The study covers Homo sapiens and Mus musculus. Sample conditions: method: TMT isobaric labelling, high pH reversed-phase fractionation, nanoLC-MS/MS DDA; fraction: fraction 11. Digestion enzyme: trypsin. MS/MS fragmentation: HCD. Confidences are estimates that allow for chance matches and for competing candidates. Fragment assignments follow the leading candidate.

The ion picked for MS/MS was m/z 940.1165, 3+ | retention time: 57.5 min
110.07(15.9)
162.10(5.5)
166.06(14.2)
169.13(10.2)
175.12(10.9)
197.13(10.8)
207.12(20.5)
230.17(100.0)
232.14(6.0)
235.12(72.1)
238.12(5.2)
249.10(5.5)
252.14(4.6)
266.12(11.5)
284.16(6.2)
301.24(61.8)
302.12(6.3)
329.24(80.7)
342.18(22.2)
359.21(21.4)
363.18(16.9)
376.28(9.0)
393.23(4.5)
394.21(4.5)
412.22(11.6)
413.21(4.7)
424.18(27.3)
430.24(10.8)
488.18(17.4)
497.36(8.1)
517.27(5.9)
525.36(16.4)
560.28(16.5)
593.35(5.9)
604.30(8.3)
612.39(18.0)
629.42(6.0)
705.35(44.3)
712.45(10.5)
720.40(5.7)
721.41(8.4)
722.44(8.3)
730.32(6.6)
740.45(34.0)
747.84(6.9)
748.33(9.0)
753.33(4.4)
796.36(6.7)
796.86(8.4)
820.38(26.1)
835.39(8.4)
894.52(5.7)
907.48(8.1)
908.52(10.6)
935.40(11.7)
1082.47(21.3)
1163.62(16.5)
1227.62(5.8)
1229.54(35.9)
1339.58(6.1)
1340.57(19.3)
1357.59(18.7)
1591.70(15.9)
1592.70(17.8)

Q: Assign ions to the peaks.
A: y1 (175.12), y3 (359.21), y4 (430.24), y5 (517.27), y6 (604.30), y7 (705.35), y8 (820.38), y9 (935.40), y10 (1082.47), y11 (1229.54), y12 (1357.59), y13^2 (747.84), y14 (1591.70), y14^2 (796.36), b1 (329.24), b3 (525.36), b4 (612.39), b5 (740.45), b7 (894.52), b10 (1227.62), y3-NH3 (342.18), y4-NH3 (413.21), y12-H2O (1339.58), y12-NH3 (1340.57), b5-H2O (722.44), b10-CH4SO (1163.62), a1 (301.24), a3 (497.36), a5 (712.45), int. PV-CO (169.13), int. PV (197.13), int. PH-CO (207.12), int. PH (235.12), int. HQ (266.12), int. PVS (284.16), int. PGM(ox) (302.12), int. PHQ (363.18), int. PVSQ (412.22), int. PGM(ox)AD (488.18), immonium H (110.07), whole tag (230.17), y13^2 M+1 (748.33), y14^2 M+1 (796.86), y14 M+1 (1592.70)

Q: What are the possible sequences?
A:
- (tmt)-VPVSQPGM(ox)ADPHQFFDDTSSAPSR (confidence 0.99)

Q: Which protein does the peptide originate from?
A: Protein YIF1B (Yif1b, Q9CX30, Mus musculus), residues 24 to 47.

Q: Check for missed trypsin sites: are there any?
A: None.